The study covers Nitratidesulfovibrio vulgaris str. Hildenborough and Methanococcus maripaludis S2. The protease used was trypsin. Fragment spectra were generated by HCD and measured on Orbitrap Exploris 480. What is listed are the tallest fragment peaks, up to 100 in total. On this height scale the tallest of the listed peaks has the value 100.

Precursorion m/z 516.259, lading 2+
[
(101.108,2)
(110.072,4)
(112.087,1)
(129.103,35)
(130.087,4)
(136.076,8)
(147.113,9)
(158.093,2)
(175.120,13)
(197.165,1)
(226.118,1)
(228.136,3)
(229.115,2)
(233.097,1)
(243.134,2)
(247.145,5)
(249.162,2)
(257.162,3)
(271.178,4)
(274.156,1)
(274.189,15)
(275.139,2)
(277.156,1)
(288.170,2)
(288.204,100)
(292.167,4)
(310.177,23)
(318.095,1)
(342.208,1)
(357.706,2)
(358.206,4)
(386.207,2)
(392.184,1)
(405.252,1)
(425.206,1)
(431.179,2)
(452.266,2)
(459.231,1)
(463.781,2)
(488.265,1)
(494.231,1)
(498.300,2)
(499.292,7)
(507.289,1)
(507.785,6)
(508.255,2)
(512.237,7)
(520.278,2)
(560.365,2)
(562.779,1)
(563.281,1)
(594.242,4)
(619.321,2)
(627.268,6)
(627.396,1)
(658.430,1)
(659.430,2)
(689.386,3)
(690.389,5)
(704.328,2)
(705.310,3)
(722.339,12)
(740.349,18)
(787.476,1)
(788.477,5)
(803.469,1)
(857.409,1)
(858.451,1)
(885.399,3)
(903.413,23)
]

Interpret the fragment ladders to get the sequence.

Precursor neutral mass is 1030.503 Da (m/z 516.259, charge state 2+).

From the C-terminus, the y series, with water plus one proton (19.018) as its origin:
y1 147.113: +128.095 = K
y2 310.177: +163.064 = Y
y3 425.206: +115.029 = D
y4 512.237: +87.031 = S
y5 627.268: +115.031 = D
y6 740.349: +113.081 = L/I
y7 903.413: +163.064 = Y
Spacing between the final y ion and MH+: 128.10 = K

b ladder (N-terminus first), start = proton (1.007):
b2 292.167: +291.160 = tentatively K + Y, order unknown
b3 405.252: +113.085 = L/I
b4 520.278: +115.026 = D
b6 722.339: +202.061 = tentatively A + M, or C + V, or D + S, order unknown
b7 885.399: +163.060 = Y
Between the last b ion and the whole peptide (MH+ - H2O): 128.10 = K

KYLDSDYK, calculated mass 1030.497 Da, is the peptide that was matched. The mass differences alone cannot distinguish L from I.

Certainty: very strong, 99%
Ions assigned:
- 129.103: y1-H2O
- 310.177: y2
- 903.413: y7
- 740.349: y6
- 722.339: b6
- 147.113: y1
- 136.076: imm. Y
- 512.237: y4
- 627.268: y5
- 130.087: y1-NH3
- 292.167: b2
- 705.310: b6-NH3
- 885.399: b7
- 431.179: internal-LDSD
- 520.278: b4
- 275.139: b2-NH3
- 704.328: b6-H2O
- 101.108: a1
- 318.095: internal-DSD
- 274.156: b2-H2O
- 405.252: b3
- 392.184: internal-YLD
- 425.206: y3
- 857.409: a7
- 494.231: y4-H2O